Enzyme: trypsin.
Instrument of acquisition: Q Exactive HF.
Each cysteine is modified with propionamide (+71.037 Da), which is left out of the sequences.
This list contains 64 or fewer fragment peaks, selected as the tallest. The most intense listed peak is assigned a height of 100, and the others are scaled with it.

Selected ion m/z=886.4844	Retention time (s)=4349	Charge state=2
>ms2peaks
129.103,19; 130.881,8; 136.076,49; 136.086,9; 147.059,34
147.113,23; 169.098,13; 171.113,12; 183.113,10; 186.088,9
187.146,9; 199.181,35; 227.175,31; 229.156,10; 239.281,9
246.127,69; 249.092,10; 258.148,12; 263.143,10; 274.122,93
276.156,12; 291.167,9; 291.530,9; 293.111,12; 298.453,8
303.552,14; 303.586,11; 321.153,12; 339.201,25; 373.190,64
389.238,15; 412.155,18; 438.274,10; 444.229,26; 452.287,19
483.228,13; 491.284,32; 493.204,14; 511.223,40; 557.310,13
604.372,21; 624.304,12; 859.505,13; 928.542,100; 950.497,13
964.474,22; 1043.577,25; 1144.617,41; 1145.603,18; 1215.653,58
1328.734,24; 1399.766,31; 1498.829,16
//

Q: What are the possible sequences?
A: CVVALATDPNILSLSGK - 99%

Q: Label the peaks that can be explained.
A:
| m/z | ion |
|---|---|
| 129.103 | y1-H2O |
| 147.059 | a1 |
| 147.113 | y1 |
| 171.113 | int VA |
| 199.181 | int IL-CO |
| 227.175 | int IL |
| 246.127 | a2 |
| 274.122 | b2 |
| 291.167 | y3 |
| 373.190 | b3 |
| 438.274 | int PNIL |
| 444.229 | b4 |
| 491.284 | y5 |
| 557.310 | b5 |
| 604.372 | y6 |
| 928.542 | y9 |
| 1043.577 | y10 |
| 1144.617 | y11 |
| 1215.653 | y12 |
| 1328.734 | y13 |
| 1399.766 | y14 |
| 1498.829 | y15 |

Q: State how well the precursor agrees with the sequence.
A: theoretical_mz=886.4848; error=-0.4 ppm.

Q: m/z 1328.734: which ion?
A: Assignment for m/z 1328.734: y13, i.e. the last 13 residues (LATDPNILSLSGK), charge 1+.